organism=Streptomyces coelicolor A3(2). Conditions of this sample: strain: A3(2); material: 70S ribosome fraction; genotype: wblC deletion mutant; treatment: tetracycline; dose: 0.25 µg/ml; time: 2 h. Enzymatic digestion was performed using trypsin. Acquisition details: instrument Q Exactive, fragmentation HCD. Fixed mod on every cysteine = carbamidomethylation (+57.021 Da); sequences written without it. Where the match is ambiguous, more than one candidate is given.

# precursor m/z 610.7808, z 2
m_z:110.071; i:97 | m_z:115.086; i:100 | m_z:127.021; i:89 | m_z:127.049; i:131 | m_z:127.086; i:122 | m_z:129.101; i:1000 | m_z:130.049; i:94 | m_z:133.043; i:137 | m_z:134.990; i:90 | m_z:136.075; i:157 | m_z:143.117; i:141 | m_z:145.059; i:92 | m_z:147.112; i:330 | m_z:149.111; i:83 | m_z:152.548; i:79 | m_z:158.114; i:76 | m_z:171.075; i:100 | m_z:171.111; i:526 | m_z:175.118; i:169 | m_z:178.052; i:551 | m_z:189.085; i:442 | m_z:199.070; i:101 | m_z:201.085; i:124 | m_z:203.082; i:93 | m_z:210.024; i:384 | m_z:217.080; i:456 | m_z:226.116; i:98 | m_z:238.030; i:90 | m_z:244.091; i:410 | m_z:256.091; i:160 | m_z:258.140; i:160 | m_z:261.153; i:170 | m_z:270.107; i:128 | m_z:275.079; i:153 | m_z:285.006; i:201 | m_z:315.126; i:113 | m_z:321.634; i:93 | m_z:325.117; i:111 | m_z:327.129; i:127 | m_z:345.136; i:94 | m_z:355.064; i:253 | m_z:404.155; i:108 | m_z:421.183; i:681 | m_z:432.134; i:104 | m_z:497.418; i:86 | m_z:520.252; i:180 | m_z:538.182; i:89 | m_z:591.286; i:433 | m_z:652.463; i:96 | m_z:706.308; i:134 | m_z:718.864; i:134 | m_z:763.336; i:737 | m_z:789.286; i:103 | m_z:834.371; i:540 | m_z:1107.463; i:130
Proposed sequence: IGSEAGDAVCNK - confident
Formula: C48H81N15O20S
Monoisotopic mass: 1219.5503 Da
Error: -2.7 ppm
Explained intensity: 52%
Cleavages seen: 11 of 11
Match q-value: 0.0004
Protein's organism: Streptomyces coelicolor
Neutral mass: 1219.547 Da
Ion assignments:
ion	m/z
y1+	147.112
y2+	261.153
y3+	421.183
y4+	520.252
y5+	591.286
y6+	706.308
y7+	763.336
y8+	834.371
y11+	1107.463
b2+	171.111
b3+	258.140
y1-H2O+	129.101
y3-NH3+	404.155
a2+	143.117
int(AGD)	244.091
int(AGDA)	315.126
int(GSEA)	345.136
Imm-C(cam)	133.043